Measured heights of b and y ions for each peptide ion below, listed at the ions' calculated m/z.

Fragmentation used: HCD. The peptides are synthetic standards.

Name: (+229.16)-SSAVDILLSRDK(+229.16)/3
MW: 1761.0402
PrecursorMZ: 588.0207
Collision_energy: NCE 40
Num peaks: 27
317.202 11 b1
324.206 2 y3++
367.722 4 y4++
376.276 31 y1
404.234 9 b2
424.264 4 y5++
475.271 24 b3
480.806 4 y6++
491.303 18 y2
537.348 67 y7++
574.340 13 b4
594.861 3 y8++
636.380 3 b10++
644.395 2 y9++
679.914 3 y10++
689.367 100 b5
693.893 7 b11++
723.430 7 y11++
734.436 4 y4
802.451 45 b6
847.520 5 y5
915.535 14 b7
960.604 5 y6
1028.619 2 b8
1073.688 3 y7
1188.715 5 y8
1287.783 2 y9

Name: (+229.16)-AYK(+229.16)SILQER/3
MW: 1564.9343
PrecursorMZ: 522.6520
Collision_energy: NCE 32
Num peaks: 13
175.119 71 y1
301.207 10 b1
411.268 10 b3++
454.784 24 b4++
511.326 100 b5++
545.304 10 y4
551.843 10 y7++
567.868 81 b6++
631.897 67 b7++
633.374 29 y8++
658.388 5 y5
696.419 95 b8++
745.420 14 y6

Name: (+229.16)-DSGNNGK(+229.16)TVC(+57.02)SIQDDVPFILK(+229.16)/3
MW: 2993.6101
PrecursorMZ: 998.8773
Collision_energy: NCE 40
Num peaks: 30
345.197 36 b1
376.276 100 y1
432.229 12 b2
473.320 4 y6++
489.251 6 b3
489.360 71 y2
566.312 24 b7++
602.444 38 y3
603.294 10 b4
616.835 29 b8++
652.377 15 y9++
666.370 22 b9++
717.336 13 b5
746.385 26 b10++
749.512 18 y4
774.358 9 b6
789.901 34 b11++
832.450 19 y12++
846.565 100 y5
910.472 12 b13++
932.508 3 y14++
945.633 17 y6
967.986 18 b14++
1025.499 77 b15++
1075.033 7 b16++
1131.616 11 b7
1175.687 8 y8
1232.664 6 b8
1303.746 7 y9
1331.732 6 b9

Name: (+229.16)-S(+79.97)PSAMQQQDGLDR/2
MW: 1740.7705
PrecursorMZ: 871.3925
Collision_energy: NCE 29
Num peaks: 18
175.119 46 y1
290.146 3 y2
397.169 100 b1
460.251 93 y4
575.278 5 y5
581.253 2 b3
652.290 5 b4
673.312 4 y12++
783.331 8 b5
911.390 7 b6
959.454 11 y8
1090.495 11 y9
1161.532 9 y10
1167.507 3 b8
1282.534 17 b9
1345.616 79 y12
1452.639 3 b11
1567.666 6 b12

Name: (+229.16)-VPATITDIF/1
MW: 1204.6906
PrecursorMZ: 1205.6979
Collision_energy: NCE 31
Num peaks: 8
329.239 100 b1
497.328 19 b3
598.376 48 b4
711.460 25 b5
812.508 12 b6
877.467 22 y8
927.535 92 b7
1040.619 25 b8

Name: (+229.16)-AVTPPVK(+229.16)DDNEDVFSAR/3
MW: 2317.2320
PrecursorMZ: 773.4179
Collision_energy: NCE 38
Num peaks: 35
175.119 56 y1
246.156 9 y2
301.207 95 b1
333.188 9 y3
400.276 90 b2
480.257 12 y4
501.323 100 b3
576.381 15 b7++
579.325 96 y5
598.376 2 b4
633.895 19 b8++
691.408 29 b9++
694.352 17 y6
748.430 6 b10++
762.878 7 y11++
794.497 5 b6
812.412 2 y12++
812.951 6 b11++
823.394 7 y7
860.939 17 y13++
870.464 60 b12++
909.465 66 y14++
919.999 11 b13++
937.437 40 y8
959.989 13 y15++
993.533 4 b14++
1009.523 5 y16++
1037.049 2 b15++
1052.464 23 y9
1072.567 6 b16++
1167.491 11 y10
1524.749 2 y11
1623.818 1 y12
1720.870 4 y13
1817.923 4 y14

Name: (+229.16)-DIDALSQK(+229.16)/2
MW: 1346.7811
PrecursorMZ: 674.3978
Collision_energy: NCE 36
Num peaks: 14
345.197 55 b1
376.276 31 y1
458.281 18 b2
504.334 20 y2
573.308 100 b3
591.366 48 y3
644.345 44 b4
704.450 25 y4
757.429 39 b5
775.488 68 y5
844.461 15 b6
890.514 27 y6
972.520 11 b7
1003.599 21 y7

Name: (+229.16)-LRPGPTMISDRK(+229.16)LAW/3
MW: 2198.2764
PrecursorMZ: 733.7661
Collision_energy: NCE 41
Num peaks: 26
205.097 37 y1
250.181 10 b2++
276.134 15 y2
327.218 10 b4++
343.254 81 b1
426.269 25 b6++
451.792 100 y5++
491.789 27 b7++
499.355 66 b2
509.306 7 y6++
548.331 15 b8++
591.847 8 b9++
609.364 8 y8++
649.360 53 b10++
653.430 7 b4
727.411 34 b11++
746.476 36 y4
773.934 8 y11++
802.445 10 y12++
850.971 39 y13++
902.577 15 y5
906.040 5 b12++
982.571 10 b7
1104.636 7 y7
1182.687 7 b9
1297.714 25 b10

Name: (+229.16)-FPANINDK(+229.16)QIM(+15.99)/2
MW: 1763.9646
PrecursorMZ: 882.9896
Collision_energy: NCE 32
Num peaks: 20
166.053 2 y1
279.137 2 y2
377.239 100 b1
474.291 3 b2
545.328 8 b3
659.371 15 b4
679.895 21 b8++
694.874 15 y10++
743.925 74 b9++
764.454 23 y4
772.456 15 b5
800.467 71 b10++
879.481 3 y5
886.498 6 b6
993.524 11 y6
1001.525 52 b7
1106.608 5 y7
1220.651 5 y8
1291.688 3 y9
1388.740 44 y10

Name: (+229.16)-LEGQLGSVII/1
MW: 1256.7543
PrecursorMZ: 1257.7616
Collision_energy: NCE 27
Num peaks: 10
343.254 9 b1
472.297 24 b2
529.318 7 b3
657.377 38 b4
770.461 51 b5
827.482 23 b6
914.514 48 b7
915.515 2 y9
1013.583 100 b8
1126.667 95 b9

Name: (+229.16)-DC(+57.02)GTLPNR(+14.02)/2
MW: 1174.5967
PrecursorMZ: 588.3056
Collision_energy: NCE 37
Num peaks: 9
189.135 100 y1
345.197 28 b1
400.230 13 y3
505.228 8 b2
562.249 7 b3
663.297 39 b4
671.383 9 y6
776.381 52 b5
831.414 36 y7

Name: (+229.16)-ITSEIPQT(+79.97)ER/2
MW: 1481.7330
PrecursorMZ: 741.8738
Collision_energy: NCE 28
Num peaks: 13
175.119 49 y1
304.162 80 y2
343.254 47 b1
444.302 10 b2
485.176 2 y3
531.334 8 b3
660.377 62 b4
710.287 21 y5
773.461 100 b5
823.371 4 y6
998.572 8 b7
1140.493 4 y9
1308.629 3 b9

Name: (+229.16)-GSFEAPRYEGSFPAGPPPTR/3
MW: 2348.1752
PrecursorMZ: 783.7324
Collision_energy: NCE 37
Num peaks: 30
175.119 57 y1
287.192 12 b1
373.219 10 y3
374.224 10 b2
396.722 7 y8++
470.272 15 y4
487.766 26 b7++
521.292 19 b3
567.325 25 y5
624.346 37 y6
633.819 24 b9++
650.335 81 b4
695.383 21 y7
705.846 27 b11++
721.372 66 b5
766.386 13 y14++
779.380 74 b12++
792.436 70 y8
814.913 13 y15++
827.907 12 b13++
850.431 72 y16++
863.425 29 b14++
891.936 100 b15++
939.505 13 y9
988.989 9 b17++
1032.003 6 y19++
1083.558 39 y11
1088.039 8 b19++
1212.601 9 y12
1375.664 17 y13

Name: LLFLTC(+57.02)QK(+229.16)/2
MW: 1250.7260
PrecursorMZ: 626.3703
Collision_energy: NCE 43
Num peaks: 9
227.175 100 b2
374.244 14 b3
376.276 78 y1
383.210 2 y4++
504.334 55 y2
664.365 53 y3
765.413 59 y4
878.497 17 y5
1025.565 6 y6